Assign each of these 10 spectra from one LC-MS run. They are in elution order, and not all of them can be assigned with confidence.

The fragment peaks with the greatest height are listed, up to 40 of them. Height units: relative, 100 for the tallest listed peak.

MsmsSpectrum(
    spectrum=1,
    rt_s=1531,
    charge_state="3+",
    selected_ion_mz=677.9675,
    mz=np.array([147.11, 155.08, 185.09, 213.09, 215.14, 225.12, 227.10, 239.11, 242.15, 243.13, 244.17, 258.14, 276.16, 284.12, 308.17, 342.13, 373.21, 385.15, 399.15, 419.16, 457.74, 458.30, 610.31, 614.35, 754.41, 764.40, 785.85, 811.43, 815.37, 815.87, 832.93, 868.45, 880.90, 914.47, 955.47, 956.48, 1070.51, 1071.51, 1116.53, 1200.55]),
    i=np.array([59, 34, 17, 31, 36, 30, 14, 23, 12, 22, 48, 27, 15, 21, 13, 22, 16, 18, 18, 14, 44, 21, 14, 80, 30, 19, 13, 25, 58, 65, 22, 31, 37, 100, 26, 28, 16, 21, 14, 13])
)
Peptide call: ELC(+57.02)PDETASDPAARNEEK (0.90)
Theoretical neutral mass: 2030.8851 Da; Explained intensity: 45%
Identified fragments: y1 = 147.11, y2 = 276.16, y8 = 914.47, y8++ = 457.74, y10 = 1116.53, y15++ = 815.37, b2 = 243.13, y2-H2O = 258.14, b2-H2O = 225.12, b3-H2O = 385.15, a2 = 215.14, internal DPA = 284.12, internal PDE = 342.13, y15++ 13C = 815.87

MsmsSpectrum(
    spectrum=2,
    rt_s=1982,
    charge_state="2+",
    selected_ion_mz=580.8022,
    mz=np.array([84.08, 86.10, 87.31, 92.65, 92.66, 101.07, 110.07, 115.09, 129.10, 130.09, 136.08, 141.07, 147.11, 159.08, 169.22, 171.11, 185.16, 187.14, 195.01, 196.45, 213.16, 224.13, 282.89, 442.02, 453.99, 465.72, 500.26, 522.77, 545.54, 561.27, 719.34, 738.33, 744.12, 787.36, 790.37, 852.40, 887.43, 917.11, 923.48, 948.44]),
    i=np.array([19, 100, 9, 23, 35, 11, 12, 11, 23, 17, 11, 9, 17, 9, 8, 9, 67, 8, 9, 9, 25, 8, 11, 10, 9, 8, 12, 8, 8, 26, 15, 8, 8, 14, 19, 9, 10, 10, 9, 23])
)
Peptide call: VLGTAGTPEGMK (0.90)
Theoretical neutral mass: 1159.5907 Da; Explained intensity: 58%
Identified fragments: y1 = 147.11, y5 = 561.27, y7 = 719.34, y8 = 790.37, y10 = 948.44, b2 = 213.16, y1-H2O = 129.10, y1-NH3 = 130.09, y10-H2O++ = 465.72, a2 = 185.16, internal GT-H2O = 141.07, internal GT = 159.08, internal LG = 171.11, immonium K-NH3 = 84.08, immonium L/I = 86.10

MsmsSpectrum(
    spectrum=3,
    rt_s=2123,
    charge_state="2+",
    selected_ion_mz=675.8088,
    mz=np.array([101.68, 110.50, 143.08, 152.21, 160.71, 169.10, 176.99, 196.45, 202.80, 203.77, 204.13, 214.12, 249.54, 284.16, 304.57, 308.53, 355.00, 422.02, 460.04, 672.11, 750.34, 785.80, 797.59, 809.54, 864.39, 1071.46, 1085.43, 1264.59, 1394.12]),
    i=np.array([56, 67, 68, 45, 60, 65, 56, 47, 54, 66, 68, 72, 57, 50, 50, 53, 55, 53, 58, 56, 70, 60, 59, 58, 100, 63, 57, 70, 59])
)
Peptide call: AAALC(+57.02)NAC(+57.02)DLSGK (0.90)
Theoretical neutral mass: 1349.6068 Da; Explained intensity: 22%
Identified fragments: y2 = 204.13, y7 = 750.34, y8 = 864.39, b2 = 143.08, b3 = 214.12

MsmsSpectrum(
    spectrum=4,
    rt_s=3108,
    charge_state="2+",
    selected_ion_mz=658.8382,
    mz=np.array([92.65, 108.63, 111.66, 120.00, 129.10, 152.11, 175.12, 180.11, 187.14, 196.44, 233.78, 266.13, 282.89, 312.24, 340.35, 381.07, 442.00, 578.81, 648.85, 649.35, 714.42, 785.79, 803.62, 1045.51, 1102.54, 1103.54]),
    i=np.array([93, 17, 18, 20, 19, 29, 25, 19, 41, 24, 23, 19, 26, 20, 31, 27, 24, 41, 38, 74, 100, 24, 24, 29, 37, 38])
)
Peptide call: LTGDDTPEVLTR (0.90)
Theoretical neutral mass: 1315.6620 Da; Explained intensity: 31%
Identified fragments: y1 = 175.12, y6 = 714.42, y9 = 1045.51, y10 = 1102.54, a2 = 187.14, y10 13C = 1103.54

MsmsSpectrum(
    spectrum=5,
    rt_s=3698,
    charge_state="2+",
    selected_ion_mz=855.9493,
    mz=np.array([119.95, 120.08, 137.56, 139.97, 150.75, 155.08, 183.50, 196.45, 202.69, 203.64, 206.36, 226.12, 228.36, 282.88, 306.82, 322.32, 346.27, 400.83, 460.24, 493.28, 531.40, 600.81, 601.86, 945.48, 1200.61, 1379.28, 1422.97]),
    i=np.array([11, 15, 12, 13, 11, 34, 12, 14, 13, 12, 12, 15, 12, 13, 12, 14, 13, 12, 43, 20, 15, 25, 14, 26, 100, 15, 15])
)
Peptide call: ATAGPLPSAPTSSLPSEK (0.60)
Identified fragments: y4 = 460.24, y9 = 945.48, y12 = 1200.61, y12++ = 600.81, b2-H2O = 155.08, b3-H2O = 226.12, b6-H2O = 493.28

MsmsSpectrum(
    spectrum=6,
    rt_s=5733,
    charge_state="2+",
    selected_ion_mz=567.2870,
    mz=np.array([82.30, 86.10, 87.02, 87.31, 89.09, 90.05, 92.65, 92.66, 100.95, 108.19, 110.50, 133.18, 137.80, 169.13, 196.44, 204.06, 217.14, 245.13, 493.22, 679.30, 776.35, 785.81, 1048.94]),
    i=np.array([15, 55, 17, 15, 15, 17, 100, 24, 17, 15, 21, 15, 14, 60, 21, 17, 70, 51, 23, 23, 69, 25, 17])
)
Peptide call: IMLPWDSSGK (0.90)
Theoretical neutral mass: 1132.5587 Da; Explained intensity: 41%
Identified fragments: y5 = 493.22, y6 = 679.30, y7 = 776.35, b2 = 245.13, a2 = 217.14, immonium L/I = 86.10

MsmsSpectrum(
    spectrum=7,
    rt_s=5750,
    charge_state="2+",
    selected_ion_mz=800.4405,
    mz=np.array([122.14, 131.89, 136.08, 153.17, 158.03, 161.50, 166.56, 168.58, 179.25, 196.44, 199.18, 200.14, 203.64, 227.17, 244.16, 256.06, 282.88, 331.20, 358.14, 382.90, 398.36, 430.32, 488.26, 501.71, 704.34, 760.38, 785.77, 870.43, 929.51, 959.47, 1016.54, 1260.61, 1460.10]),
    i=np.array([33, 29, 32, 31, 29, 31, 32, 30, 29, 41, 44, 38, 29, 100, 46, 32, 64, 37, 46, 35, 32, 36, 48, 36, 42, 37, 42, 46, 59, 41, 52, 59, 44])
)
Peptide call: LLIDESSQLLQQGR (0.90)
Theoretical neutral mass: 1598.8628 Da; Explained intensity: 27%
Identified fragments: y4 = 488.26, y8 = 929.51, y9 = 1016.54, y11 = 1260.61, b2 = 227.17, a2 = 199.18

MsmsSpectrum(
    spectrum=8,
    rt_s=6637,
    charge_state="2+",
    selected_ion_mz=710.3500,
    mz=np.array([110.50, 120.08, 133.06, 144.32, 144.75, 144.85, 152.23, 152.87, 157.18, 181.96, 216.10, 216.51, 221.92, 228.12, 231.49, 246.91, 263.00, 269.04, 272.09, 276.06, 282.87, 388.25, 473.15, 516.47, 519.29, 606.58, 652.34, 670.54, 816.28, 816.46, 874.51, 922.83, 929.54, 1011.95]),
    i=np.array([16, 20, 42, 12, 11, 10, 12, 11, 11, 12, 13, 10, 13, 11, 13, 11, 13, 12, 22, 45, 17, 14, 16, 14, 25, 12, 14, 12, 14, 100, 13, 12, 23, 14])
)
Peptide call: DC(+57.02)SQLPSIMGALK (0.90)
Theoretical neutral mass: 1418.6898 Da; Explained intensity: 36%
Identified fragments: y4 = 388.25, y5 = 519.29, y8 = 816.46, y9 = 929.54, b2 = 276.06, b4-H2O = 473.15

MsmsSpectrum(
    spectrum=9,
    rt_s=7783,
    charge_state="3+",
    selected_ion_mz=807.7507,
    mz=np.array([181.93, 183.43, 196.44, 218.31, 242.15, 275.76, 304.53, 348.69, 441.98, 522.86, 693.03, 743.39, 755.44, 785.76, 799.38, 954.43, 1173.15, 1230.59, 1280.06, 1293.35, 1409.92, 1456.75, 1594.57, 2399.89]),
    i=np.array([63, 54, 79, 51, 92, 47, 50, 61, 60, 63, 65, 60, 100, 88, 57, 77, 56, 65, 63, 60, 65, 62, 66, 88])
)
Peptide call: LQYPIQTFSIGSEDSPDIIAAR (0.60)
Identified fragments: y7 = 755.44, y12 = 1230.59, b2 = 242.15, b6 = 743.39

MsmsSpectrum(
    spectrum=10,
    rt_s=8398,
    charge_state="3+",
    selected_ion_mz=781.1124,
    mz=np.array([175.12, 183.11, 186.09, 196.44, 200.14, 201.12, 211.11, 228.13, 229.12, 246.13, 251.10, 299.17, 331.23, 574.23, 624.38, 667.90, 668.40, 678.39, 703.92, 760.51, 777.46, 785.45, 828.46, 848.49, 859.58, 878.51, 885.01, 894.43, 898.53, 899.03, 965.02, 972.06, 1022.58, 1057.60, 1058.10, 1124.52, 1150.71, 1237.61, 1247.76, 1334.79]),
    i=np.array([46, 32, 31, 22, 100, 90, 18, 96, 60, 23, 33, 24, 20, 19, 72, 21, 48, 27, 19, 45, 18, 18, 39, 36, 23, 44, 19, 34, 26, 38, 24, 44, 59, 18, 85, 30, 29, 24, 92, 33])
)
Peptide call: NLATFVSQEASNRPVLLGLALK (0.60)
Identified fragments: y3 = 331.23, y16++ = 848.49, y20++ = 1057.60, b2 = 228.13, b3 = 299.17, b2-NH3 = 211.11, a2 = 200.14
Probable second peptide in the scan: DLGQC(+57.02)ISYASPGPHVFLVIIR (3+, m/z 781.41): y1 = 175.12, b2 = 229.12, b5 = 574.23, y6 = 760.51, y10 = 1150.71, y11 = 1247.76, y12 = 1334.79

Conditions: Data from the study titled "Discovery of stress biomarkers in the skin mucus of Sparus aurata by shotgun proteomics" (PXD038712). This sample is of Sparus aurata origin. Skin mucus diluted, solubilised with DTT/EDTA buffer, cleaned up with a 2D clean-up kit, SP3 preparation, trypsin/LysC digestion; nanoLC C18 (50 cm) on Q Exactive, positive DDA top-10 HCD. Sample details: material: skin mucus; treatment: hypoxia. Proteolytic enzyme: trypsin. Instrument for these spectra: Q Exactive.